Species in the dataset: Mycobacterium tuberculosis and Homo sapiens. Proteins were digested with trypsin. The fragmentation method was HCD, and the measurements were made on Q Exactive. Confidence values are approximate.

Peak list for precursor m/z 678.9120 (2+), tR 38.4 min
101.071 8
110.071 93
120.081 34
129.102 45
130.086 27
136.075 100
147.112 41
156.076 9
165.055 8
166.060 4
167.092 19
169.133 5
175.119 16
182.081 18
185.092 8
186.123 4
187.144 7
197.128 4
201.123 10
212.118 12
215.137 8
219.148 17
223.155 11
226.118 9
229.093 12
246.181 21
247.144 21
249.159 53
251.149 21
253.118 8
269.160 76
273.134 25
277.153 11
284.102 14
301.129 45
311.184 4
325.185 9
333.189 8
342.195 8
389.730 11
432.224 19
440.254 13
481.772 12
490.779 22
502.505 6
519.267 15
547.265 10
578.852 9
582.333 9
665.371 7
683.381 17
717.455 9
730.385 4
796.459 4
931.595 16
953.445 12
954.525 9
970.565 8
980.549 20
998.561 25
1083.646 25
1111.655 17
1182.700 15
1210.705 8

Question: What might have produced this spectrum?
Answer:
* RLSPQTLTTIVK	almost certain, 99%

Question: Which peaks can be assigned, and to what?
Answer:
101.07  imm Q
129.10  y1-H2O
130.09  y1-NH3
147.11  y1
246.18  y2
333.19  b6-H2O++
342.20  b6++
389.73  b7-H2O++
440.25  b8-H2O++
490.78  b9-H2O++
582.33  b5
665.37  b6-H2O
683.38  b6
796.46  b7
970.57  a9
980.55  b9-H2O
998.56  b9
1083.65  a10
1111.66  b10
1182.70  y11-H2O
1210.71  b11

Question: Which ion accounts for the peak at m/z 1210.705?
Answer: Ion: b11. m/z: 1210.705. Corresponds to the first 11 residues (RLSPQTLTTIV), charge 1+.

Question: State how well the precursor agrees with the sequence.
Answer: The calculated m/z equals 678.9141; accordingly, the error equals -3.1 ppm.

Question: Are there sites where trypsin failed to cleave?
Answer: The number of missed sites is 1: after R1.

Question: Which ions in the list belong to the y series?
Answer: y1 and y2.